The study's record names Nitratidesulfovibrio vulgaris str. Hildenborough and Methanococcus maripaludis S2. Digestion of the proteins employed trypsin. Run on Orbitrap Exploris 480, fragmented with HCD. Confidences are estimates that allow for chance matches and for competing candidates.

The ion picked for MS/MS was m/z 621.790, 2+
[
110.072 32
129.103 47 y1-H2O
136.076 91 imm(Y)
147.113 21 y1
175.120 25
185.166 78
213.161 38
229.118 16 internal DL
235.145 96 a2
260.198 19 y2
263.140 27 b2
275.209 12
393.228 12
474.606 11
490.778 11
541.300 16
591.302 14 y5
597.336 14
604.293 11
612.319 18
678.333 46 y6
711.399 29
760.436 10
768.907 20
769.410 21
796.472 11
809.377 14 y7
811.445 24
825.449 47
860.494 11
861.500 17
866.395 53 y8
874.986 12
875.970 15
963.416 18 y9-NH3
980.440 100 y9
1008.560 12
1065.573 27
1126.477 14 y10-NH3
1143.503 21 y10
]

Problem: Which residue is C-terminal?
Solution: It is lysine (K).

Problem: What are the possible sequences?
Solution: VYNGMSTDDLK (confident)

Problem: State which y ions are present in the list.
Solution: y1, y2, y5, y6, y7, y8, y9 and y10.

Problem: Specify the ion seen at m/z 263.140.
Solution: The peak at m/z 263.140 comes from b2, that is, the first 2 residues (VY), charge 1+.